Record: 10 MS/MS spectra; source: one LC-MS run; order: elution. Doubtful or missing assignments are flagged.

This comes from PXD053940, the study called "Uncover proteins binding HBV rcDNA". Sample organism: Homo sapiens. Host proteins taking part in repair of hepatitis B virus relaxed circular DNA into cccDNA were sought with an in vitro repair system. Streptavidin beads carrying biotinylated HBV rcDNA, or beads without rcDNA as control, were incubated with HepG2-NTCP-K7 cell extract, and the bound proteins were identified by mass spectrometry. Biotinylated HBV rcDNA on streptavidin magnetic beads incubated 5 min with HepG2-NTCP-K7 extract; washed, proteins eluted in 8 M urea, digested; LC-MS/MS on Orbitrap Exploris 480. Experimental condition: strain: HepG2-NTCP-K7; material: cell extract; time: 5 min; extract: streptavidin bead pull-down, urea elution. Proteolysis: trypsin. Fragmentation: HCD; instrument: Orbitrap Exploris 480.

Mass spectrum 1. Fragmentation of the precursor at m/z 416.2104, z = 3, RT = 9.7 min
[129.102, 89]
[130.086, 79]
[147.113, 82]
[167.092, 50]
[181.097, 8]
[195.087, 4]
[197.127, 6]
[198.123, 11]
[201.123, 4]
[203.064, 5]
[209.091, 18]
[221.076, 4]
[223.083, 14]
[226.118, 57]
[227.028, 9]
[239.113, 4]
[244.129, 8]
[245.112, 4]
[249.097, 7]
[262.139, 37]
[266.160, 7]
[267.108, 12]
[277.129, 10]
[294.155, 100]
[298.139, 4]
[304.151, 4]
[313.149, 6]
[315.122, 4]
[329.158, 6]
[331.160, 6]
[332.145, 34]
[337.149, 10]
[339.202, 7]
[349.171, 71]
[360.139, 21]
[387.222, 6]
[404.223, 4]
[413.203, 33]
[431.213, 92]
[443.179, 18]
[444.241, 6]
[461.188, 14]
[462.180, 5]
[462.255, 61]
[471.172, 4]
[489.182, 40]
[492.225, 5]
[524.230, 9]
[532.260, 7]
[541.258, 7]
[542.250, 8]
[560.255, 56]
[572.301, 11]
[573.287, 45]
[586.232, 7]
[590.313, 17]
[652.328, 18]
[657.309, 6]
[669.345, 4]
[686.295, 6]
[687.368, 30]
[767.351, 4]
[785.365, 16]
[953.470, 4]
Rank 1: [+57.0215]-VHHEPQLSDK
Match confidence: 65%
Other possibilities: VH[+57.0215]HEPQLSDK (10%)
The site of the modification is ambiguous.
Peak identities under the best match:
ion	m/z
a1	129.102
y1-NH3	130.086
y1	147.113
internal PQ-CO	198.123
internal LS	201.123
internal SD	203.064
internal PQ	226.118
internal HE-CO	239.113
y2-H2O	244.129
y2-NH3	245.112
internal HE-H2O	249.097
y2	262.139
a2	266.160
internal HE	267.108
b2	294.155
b5 2+	329.158
y3-H2O	331.160
y3-NH3	332.145
internal PQL	339.202
y3	349.171
b3-H2O	413.203
b3	431.213
y4-H2O	444.241
y4	462.255
a4	532.260
internal PQLSD	541.258
b4-H2O	542.250
b4	560.255
y5-H2O	572.301
y5-NH3	573.287
y5	590.313
b5	657.309
y6	687.368
b6-H2O	767.351
b6	785.365
y8	953.470

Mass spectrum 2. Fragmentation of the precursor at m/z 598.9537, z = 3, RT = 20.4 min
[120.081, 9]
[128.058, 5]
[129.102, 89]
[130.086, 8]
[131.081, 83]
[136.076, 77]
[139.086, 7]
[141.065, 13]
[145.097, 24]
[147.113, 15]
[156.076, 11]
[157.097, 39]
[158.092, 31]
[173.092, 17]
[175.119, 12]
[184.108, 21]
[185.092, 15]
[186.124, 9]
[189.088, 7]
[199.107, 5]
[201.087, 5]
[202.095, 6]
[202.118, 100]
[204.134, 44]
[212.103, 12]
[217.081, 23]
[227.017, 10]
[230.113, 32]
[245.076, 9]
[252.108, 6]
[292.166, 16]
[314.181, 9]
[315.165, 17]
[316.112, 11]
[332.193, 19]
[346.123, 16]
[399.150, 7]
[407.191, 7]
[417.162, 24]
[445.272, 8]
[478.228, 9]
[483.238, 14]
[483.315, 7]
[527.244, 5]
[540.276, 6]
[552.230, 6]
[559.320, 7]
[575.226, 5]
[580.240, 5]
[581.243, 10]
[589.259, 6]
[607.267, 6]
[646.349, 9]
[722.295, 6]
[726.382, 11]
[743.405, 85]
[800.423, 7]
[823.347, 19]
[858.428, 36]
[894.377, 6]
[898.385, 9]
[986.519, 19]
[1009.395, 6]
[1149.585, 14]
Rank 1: [+57.0215]-TATDEAYKDPSNLQGK
Match confidence: 75%
Peak identities:
ion	m/z
y1-H2O	129.102
y1-NH3	130.086
a1	131.081
imm Y	136.076
internal AT-CO	145.097
y1	147.113
internal PS-CO	157.097
internal AT	173.092
internal PS	185.092
y2-H2O	186.124
internal TD-CO	189.088
internal EA	201.087
a2	202.118
y2	204.134
b2-H2O	212.103
internal TD	217.081
b2	230.113
internal DE	245.076
internal YK	292.166
y3-H2O	314.181
y3-NH3	315.165
internal DEA	316.112
y3	332.193
internal TDE	346.123
internal YKD	407.191
internal ATDE	417.162
y4	445.272
internal AYKD	478.228
internal PSNLQ	540.276
y5	559.320
b5	575.226
y6	646.349
y7-NH3	726.382
y7	743.405
y8	858.428
y9	986.519
y10	1149.585

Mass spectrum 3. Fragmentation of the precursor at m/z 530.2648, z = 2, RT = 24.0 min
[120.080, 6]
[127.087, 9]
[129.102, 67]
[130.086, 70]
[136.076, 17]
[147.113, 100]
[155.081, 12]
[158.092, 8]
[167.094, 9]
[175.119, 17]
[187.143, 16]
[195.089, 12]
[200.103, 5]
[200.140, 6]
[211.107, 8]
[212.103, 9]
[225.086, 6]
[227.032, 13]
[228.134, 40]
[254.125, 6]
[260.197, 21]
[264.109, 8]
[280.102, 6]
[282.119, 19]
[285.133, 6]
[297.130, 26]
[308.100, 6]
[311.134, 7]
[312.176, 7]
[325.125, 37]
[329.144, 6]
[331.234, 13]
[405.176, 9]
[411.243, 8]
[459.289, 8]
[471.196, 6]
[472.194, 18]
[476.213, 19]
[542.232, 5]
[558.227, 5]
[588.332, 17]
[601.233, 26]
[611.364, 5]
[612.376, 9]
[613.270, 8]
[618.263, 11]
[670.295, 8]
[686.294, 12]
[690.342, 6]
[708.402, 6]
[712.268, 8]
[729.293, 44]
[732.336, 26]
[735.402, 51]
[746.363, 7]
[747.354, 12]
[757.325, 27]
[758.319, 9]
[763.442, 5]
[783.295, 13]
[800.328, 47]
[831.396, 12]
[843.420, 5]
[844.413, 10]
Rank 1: [+43.0058]-SGHFEQAIK
Match confidence: 90%
Calculated mass: 1058.5145 Da
From protein: Spectrin beta chain, non-erythrocytic 1 (SPTBN1, Q01082)
Stretches of unproven order: S1-H3
Peak identities:
ion	m/z
imm F	120.080
y1-H2O	129.102
y1-NH3	130.086
y1	147.113
internal GH-CO	167.094
internal GH	195.089
internal QA	200.103
y2	260.197
internal HF	285.133
a3	297.130
internal EQA-H2O	311.134
b3	325.125
internal EQA	329.144
y3	331.234
internal FEQ	405.176
y4	459.289
internal GHFE	471.196
b4	472.194
internal FEQA	476.213
internal HFEQ	542.232
y5	588.332
b5	601.233
b6-NH3	712.268
b6	729.293
y6	735.402
b7-NH3	783.295
b7	800.328

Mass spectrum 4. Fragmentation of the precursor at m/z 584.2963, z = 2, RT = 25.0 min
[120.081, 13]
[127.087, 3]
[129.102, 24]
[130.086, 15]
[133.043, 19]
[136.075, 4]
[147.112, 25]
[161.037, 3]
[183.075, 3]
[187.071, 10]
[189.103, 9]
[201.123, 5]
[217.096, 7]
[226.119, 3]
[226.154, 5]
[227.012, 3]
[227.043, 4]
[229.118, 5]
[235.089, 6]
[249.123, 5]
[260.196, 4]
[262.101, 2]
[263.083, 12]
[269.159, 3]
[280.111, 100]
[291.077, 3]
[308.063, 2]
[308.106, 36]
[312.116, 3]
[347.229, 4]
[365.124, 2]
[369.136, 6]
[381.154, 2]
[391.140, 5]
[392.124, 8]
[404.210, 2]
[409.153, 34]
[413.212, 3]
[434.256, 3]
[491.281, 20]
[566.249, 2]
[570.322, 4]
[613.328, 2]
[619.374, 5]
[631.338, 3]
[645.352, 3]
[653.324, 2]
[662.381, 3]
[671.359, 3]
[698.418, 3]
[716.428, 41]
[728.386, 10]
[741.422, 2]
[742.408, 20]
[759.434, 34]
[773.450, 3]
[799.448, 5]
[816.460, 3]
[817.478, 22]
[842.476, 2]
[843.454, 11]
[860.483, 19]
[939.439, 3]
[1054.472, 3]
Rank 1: C[+57.0215]FTPK[+43.0058]GSSLK
Match confidence: 90%
Calculated mass: 1166.5754 Da
From protein: Caldesmon (CALD1, Q05682)
Stretches of unproven order: C1-F2
Peak identities:
ion	m/z
imm F	120.081
y1-H2O	129.102
y1-NH3	130.086
a1	133.043
y1	147.112
internal SL	201.123
internal FT	249.123
y2	260.196
internal PK[+43.0058]	269.159
a2	280.111
b2	308.106
y3	347.229
a3	381.154
b3-H2O	391.140
b3	409.153
internal PK[+43.0058]GS	413.212
y4	434.256
y5	491.281
internal PK[+43.0058]GSSL	613.328
y6-NH3	645.352
y6	662.381
y7-H2O	741.422
y7-NH3	742.408
y7	759.434
y8-H2O	842.476
y8-NH3	843.454
y8	860.483

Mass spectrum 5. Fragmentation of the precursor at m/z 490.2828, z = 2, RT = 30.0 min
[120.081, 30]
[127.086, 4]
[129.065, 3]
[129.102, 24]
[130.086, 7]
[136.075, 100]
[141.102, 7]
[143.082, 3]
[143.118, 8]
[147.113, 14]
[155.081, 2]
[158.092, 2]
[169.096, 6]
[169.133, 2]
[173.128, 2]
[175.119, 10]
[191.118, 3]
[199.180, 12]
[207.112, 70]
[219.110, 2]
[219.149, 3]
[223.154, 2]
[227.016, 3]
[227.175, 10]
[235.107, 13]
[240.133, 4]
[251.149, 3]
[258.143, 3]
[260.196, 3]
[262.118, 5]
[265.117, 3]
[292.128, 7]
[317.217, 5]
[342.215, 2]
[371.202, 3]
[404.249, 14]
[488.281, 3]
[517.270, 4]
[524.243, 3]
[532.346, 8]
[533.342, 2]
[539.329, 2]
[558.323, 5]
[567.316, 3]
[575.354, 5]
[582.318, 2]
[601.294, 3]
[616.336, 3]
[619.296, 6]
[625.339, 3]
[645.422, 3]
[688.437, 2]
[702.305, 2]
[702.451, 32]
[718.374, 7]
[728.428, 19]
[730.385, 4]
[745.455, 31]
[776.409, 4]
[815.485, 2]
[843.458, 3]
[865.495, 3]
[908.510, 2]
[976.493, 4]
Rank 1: AYGLK[+43.0058]SGLK
Match confidence: 90%
Calculated mass: 978.5498 Da
From protein: X-ray repair cross-complementing protein 6 (XRCC6, P12956)
Stretches of unproven order: none
Peak identities:
ion	m/z
y1-H2O	129.102
y1-NH3	130.086
imm Y	136.075
y1	147.113
a2	207.112
b2	235.107
internal SGL-H2O	240.133
internal SGL	258.143
y2	260.196
b3	292.128
y3	317.217
internal GLK[+43.0058]	342.215
y4	404.249
y5-NH3	558.323
y5	575.354
y6	688.437
y7-NH3	728.428
y7	745.455
y8	908.510

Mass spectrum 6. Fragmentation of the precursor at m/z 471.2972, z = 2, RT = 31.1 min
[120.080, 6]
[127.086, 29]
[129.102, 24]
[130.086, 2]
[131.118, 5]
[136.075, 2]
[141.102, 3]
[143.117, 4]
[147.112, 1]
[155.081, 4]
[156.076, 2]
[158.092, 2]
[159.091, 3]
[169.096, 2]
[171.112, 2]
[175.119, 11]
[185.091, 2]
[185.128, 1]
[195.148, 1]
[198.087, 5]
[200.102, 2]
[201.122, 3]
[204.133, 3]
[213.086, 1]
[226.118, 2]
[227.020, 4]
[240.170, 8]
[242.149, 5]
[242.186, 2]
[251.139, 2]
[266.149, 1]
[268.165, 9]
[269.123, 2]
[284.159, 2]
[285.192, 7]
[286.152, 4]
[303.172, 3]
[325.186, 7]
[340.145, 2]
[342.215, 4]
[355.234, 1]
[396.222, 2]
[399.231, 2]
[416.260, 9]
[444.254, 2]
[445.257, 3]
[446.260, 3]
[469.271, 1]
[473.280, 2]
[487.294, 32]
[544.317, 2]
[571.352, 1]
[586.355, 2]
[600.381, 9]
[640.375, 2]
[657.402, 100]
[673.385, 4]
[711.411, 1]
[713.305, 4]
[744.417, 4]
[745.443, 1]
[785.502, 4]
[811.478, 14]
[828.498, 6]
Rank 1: LK[+43.0058]GLALQR
Match confidence: 80%
Other possibilities: [+43.0058]-LKGLALQR (10%)
The site of the modification is ambiguous.
From protein: Spectrin alpha chain, non-erythrocytic 1 (SPTAN1, Q13813)
Peak identities under the best match:
ion	m/z
internal GL-CO	143.117
y1-NH3	158.092
internal GL	171.112
y1	175.119
internal LA	185.128
internal LQ	242.149
b2-NH3	268.165
b2	285.192
y2-NH3	286.152
y2	303.172
b3-NH3	325.186
b3	342.215
internal GLAL	355.234
y3-NH3	399.231
y3	416.260
y4	487.294
y5	600.381
y6-NH3	640.375
y6	657.402
y7-NH3	811.478
y7	828.498

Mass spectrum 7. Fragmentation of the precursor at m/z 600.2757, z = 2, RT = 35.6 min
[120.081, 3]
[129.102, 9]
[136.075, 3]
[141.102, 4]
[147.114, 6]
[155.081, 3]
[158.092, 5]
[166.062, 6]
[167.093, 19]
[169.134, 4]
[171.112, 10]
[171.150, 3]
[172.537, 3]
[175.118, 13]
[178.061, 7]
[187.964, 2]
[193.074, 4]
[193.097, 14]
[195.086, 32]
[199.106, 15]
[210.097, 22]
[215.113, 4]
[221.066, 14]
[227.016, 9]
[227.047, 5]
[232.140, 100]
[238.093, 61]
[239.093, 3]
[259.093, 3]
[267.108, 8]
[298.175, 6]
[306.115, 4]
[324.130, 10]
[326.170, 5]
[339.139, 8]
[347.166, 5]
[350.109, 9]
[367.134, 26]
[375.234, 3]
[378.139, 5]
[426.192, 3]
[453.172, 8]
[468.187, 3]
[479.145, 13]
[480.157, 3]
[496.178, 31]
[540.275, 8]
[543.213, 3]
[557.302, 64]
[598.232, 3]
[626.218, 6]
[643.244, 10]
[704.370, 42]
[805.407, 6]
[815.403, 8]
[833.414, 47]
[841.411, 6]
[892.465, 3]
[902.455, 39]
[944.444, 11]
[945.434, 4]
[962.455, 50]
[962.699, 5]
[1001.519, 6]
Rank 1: [+43.0058]-GHEEFPLDGR
Match confidence: 85%
Calculated mass: 1198.5367 Da
From protein: YLP motif-containing protein 1 (YLPM1, P49750)
Stretches of unproven order: G1-H2, P6-L7
Peak identities:
ion	m/z
imm F	120.081
y1-NH3	158.092
y1	175.118
a2	210.097
y2-NH3	215.113
y2	232.140
b2	238.093
internal EE	259.093
internal HE	267.108
internal PLD	326.170
a3	339.139
y3	347.166
b3	367.134
b4	496.178
y5-NH3	540.275
y5	557.302
b5	643.244
y6	704.370
y7-H2O	815.403
y7	833.414
y8-H2O	944.444
y8-NH3	945.434
y8	962.455

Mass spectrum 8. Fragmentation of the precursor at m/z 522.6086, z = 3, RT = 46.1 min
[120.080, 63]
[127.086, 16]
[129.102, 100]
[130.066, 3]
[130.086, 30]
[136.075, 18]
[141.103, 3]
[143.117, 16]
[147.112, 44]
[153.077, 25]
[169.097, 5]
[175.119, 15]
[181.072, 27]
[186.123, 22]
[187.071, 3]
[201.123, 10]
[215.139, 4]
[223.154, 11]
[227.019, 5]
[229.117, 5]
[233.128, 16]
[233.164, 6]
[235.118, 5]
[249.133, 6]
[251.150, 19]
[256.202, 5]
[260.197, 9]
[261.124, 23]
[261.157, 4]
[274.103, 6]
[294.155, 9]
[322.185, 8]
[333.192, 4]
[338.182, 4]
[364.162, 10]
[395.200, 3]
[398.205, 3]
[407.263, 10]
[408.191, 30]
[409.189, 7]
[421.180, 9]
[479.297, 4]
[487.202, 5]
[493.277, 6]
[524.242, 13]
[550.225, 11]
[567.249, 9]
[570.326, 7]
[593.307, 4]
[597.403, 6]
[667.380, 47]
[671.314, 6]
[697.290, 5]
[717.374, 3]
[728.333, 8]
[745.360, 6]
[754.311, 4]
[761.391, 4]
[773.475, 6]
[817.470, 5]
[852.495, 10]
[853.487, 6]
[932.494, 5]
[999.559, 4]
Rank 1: [+43.0058]-HLSGEFGKPYFIK
Match confidence: 50%
Other possibilities: HLSGEFGK[+43.0058]PYFIK (30%)
The site of the modification is ambiguous.
From protein: Uracil-DNA glycosylase (UNG, P13051)
Peak identities under the best match:
ion	m/z
imm F	120.080
y1-H2O	129.102
y1-NH3	130.086
imm Y	136.075
y1	147.112
a1	153.077
b1	181.072
y2	260.197
internal SGE	274.103
b2	294.155
internal FGK	333.192
y3	407.263
internal PYF	408.191
b5	567.249
y4	570.326
y5	667.380
y7	852.495
y8	999.559

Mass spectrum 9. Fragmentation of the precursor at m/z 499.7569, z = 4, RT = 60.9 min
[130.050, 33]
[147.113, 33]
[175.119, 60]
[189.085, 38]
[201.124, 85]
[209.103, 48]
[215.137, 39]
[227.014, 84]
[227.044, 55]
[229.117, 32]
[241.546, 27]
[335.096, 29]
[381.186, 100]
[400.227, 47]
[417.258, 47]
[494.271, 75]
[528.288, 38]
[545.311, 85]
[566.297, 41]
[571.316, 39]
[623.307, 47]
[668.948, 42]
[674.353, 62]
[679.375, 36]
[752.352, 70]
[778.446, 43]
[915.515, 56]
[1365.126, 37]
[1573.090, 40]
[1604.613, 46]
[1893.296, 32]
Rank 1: HATALEELSEQLEQAK[+43.0058]R
Match confidence: 90%
Calculated mass: 1995.0021 Da
From protein: Myosin-10 (MYH10, P35580)
Stretches of unproven order: H1-A2, T3-A4, S9-E10, Q11-L12, A15-K16
Peak identities:
ion	m/z
y1	175.119
internal LS	201.124
b2	209.103
b4	381.186
y3-NH3	400.227
y3	417.258
b5	494.271
y4-NH3	528.288
y4	545.311
y9 2+	566.297
b6	623.307
y5	674.353
b7	752.352
y7	915.515

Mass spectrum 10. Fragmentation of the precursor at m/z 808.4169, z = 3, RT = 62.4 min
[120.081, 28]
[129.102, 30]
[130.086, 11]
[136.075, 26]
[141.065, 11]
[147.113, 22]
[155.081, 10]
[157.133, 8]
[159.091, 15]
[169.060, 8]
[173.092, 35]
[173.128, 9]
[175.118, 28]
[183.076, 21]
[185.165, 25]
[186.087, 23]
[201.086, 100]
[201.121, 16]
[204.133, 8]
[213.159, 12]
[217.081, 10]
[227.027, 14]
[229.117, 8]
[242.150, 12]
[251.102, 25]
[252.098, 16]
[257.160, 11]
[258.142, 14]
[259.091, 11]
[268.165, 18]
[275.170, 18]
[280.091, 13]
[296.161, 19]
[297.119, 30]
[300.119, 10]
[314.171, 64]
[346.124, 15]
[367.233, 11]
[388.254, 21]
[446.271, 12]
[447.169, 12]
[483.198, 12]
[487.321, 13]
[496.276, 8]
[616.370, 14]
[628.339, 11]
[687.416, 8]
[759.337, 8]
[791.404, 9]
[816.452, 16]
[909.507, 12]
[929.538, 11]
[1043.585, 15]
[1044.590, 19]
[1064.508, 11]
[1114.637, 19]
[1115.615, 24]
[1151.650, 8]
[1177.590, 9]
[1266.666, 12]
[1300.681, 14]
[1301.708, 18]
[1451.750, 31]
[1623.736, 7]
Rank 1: EAIVTSEELGQDLEH[+57.0215]VEVLQK
Match confidence: 70%
Peak identities:
ion	m/z
y1-H2O	129.102
y1-NH3	130.086
y1	147.113
a2	173.092
b2-H2O	183.076
b2	201.086
y2-H2O	257.160
y2-NH3	258.142
y2	275.170
b3-H2O	296.161
b3	314.171
internal SEE	346.124
y3	388.254
internal TSEE	447.169
y4	487.321
b5-H2O	496.276
y5	616.370
y7	909.507
y9	1151.650
y10	1266.666
y12	1451.750